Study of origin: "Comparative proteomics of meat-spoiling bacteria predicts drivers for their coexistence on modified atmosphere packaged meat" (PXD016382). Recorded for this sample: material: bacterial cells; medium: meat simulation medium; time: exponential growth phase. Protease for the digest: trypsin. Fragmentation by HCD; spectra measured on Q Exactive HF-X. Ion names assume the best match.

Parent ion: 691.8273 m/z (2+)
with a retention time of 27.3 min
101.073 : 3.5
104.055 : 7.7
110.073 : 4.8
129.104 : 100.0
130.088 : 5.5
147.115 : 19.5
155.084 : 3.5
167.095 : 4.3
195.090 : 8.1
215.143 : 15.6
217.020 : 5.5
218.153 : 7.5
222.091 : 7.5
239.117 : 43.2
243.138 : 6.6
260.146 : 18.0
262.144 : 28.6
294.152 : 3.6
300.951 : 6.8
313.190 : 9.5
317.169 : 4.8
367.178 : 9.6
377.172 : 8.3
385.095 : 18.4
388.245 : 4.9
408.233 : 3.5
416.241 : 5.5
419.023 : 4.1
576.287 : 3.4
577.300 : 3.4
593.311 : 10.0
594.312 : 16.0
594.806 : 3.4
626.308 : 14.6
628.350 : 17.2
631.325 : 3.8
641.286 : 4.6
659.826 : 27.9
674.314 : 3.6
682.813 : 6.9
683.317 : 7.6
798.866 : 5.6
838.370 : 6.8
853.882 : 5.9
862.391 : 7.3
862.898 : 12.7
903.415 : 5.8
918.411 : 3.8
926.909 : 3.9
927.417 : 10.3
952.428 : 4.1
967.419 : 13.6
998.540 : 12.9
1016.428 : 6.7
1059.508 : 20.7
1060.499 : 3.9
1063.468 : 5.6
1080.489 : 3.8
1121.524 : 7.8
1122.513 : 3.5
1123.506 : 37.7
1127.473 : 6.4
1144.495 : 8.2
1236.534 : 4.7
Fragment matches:
m/z 104.055: M immonium
m/z 129.104: y(1)-H2O
m/z 130.088: y(1)-NH3
m/z 147.115: y(1)
m/z 260.146: b(2)
m/z 262.144: y(2)
m/z 317.169: b(3)
m/z 377.172: y(3)
m/z 388.245: a(4)
m/z 416.241: b(4)
m/z 626.308: y(11)²⁺
m/z 659.826: p-CH4SO²⁺
m/z 682.813: p-H2O²⁺
m/z 683.317: p-NH3²⁺
m/z 838.370: y(7)
m/z 903.415: y(8)-CH4SO
m/z 967.419: y(8)
m/z 1059.508: y(10)-CH4SO
m/z 1121.524: b(10)
m/z 1123.506: y(10)
m/z 1236.534: b(11)
Match: MKGVENM(+15.99)SIDDK 99%
Modified residues: oxidation on M7
Monoisotopic mass: 1381.6218 Da
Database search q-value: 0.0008
Protein match: Signal recognition particle protein (ffh, A0A1D2K7G6)
Protein's organism: Brochothrix thermosphacta
Observed mass: 1381.640 Da
Stretches of unproven order: N6-I9